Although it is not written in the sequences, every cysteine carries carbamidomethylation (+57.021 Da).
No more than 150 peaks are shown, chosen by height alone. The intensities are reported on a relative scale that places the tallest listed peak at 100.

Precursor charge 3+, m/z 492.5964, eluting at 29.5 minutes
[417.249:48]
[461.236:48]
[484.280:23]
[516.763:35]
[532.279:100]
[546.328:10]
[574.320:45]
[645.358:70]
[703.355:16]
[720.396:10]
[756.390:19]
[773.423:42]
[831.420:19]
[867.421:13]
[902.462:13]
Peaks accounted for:
m/z 417.249: y3
m/z 461.236: b5
m/z 484.280: internal LEQL
m/z 532.279: y4
m/z 546.328: a6
m/z 574.320: b6
m/z 645.358: y5
m/z 703.355: b7
m/z 756.390: y6-NH3
m/z 773.423: y6
m/z 831.420: b8
m/z 902.462: y7
Proposed peptide: KSSSALEQLDIER
How sure: 99%
Modified residues: none | Elemental formula: C61H106N18O24 | Error: +3.1 ppm | Bond coverage: 6 of 12 | Neutral mass: 1474.767 Da | Specificity: one end was not made by the enzyme

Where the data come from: The sample was prepared from Arabidopsis thaliana. Experimental condition: strain: Col-0; time: 2.5 weeks growth; medium: soil, 16 hour photoperiod. Digestion was done with trypsin. The mass spectrometer used for acquisition was Q Exactive.